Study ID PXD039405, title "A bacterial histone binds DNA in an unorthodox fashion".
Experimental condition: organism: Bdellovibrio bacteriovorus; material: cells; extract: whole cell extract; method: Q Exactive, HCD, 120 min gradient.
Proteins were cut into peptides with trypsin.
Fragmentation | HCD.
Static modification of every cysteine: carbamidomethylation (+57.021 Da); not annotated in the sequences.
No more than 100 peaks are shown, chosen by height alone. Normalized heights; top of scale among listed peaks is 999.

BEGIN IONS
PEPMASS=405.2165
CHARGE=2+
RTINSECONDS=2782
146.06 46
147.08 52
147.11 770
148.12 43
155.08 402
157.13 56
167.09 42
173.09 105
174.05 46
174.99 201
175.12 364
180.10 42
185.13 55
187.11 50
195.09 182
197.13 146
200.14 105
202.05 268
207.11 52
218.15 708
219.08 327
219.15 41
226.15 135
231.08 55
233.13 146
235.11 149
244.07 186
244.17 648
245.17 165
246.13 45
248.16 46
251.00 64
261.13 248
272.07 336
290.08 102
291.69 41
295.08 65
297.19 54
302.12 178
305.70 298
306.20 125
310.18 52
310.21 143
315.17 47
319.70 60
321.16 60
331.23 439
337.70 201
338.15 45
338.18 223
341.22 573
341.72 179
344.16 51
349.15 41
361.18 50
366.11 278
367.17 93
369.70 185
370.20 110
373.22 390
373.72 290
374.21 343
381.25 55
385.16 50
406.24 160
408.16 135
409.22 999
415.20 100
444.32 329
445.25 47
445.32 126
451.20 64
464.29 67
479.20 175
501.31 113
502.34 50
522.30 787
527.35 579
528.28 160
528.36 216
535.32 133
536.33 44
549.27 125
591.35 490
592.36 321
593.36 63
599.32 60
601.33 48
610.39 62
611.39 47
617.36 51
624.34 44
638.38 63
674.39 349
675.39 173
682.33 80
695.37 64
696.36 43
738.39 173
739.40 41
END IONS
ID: AM(+15.99)M(+15.99)LLAK - 0.99
Molecular formula: C34H64N8O10S2
Matched intensity: 47%
Bonds covered: 6 of 6
Organism: Bdellovibrio bacteriovorus
Precursor neutral mass: 808.418 Da
Stretches of unproven order: none
Marked peaks: 147.11 = y1; 148.12 = y1 isotope; 155.08 = b2-64; 200.14 = y2-18; 218.15 = y2; 219.08 = b2; 219.15 = y2 isotope; 302.12 = b3-64; 331.23 = y3; 337.70 = y6-64^2+; 361.18 = y6-17^2+; 366.11 = b3; 369.70 = y6^2+; 370.20 = y6^2+ isotope; 373.22 = parent-64^2+; 373.72 = parent-64^2+ isotope; 374.21 = int M(+15.99)LL; 408.16 = int M(+15.99)M(+15.99)L; 415.20 = b4-64; 444.32 = y4; 445.25 = int M(+15.99)LLA; 445.32 = y4 isotope; 451.20 = a4; 479.20 = b4; 527.35 = y5-64; 528.28 = b5-64; 528.36 = y5-64 isotope; 591.35 = y5; 592.36 = y5 isotope; 593.36 = y5 2nd isotope; 599.32 = b6-64; 674.39 = y6-64; 675.39 = y6-64 isotope; 738.39 = y6